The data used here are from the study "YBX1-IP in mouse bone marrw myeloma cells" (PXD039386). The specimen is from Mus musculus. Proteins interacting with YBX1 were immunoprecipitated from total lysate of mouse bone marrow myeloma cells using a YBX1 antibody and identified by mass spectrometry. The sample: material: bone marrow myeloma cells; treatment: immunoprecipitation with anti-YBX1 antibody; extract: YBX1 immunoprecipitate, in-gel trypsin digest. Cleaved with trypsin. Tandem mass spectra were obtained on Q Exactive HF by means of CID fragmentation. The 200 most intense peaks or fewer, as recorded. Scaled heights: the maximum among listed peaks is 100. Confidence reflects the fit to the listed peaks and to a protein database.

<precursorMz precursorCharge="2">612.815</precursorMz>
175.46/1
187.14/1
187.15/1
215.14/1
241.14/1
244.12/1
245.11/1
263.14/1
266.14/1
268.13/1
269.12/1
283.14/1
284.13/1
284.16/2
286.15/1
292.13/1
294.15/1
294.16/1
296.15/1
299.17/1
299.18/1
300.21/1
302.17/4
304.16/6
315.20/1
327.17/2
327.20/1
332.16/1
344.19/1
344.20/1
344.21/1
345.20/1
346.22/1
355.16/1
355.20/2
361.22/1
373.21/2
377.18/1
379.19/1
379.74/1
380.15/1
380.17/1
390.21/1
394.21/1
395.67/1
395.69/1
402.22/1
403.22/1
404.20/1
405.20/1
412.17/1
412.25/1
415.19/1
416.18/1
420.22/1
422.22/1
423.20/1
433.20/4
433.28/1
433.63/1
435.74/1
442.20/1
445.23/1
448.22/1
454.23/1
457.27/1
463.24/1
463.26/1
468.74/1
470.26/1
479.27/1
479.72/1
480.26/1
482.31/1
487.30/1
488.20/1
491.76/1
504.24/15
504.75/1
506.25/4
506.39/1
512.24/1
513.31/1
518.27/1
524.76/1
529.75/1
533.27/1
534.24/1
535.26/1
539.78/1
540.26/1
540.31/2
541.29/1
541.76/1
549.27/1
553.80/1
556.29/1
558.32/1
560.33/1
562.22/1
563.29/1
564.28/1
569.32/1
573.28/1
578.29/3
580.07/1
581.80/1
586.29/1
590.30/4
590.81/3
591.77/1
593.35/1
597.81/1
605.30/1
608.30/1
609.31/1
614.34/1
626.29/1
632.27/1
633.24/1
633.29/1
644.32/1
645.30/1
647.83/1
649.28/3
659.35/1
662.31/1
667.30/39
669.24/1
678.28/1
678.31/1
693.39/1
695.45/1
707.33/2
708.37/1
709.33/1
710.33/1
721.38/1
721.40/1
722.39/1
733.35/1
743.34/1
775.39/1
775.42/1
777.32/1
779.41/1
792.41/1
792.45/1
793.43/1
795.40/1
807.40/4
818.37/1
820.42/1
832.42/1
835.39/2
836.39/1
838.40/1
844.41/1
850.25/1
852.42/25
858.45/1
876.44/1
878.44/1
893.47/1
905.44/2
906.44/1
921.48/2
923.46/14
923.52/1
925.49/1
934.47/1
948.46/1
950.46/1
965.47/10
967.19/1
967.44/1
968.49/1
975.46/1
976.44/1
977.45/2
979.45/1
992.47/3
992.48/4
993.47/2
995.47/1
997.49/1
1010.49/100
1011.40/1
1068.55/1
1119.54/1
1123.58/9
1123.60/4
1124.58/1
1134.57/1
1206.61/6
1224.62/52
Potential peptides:
1. TISAK[+57.0215]YAEER - probable
Mods: carbamidomethylation on K5
Molecular formula: C52H85N15O19
Matched intensity: 70%
Cleavages seen: 8 of 9
Taxon: Mus musculus
Precursor neutral mass: 1223.615 Da
Ions assigned:
y2	304.16
y3	433.20
y4	504.24
y5	667.30
y6	852.42
y7	923.46
y8	1010.49
y9	1123.58
b2	215.14
b3	302.17
b4	373.21
b5	558.32
b6	721.40
b7	792.41
b8	921.48
y2-H2O	286.15
y3-H2O	415.19
y3-NH3	416.18
y6-NH3	835.39
y7-H2O	905.44
y8-H2O	992.48
b3-H2O	284.16
b4-H2O	355.20
b5-H2O	540.31
b5-NH3	541.29
b7-NH3	775.39
a2	187.15
a8	893.47
precursor	1224.62
internal SAK[+57.0215]	344.19
internal AK[+57.0215]Y	420.22
internal ISAK[+57.0215]	457.27
y6-NH3 13C	836.39
y7-H2O 13C	906.44
y9 13C	1124.58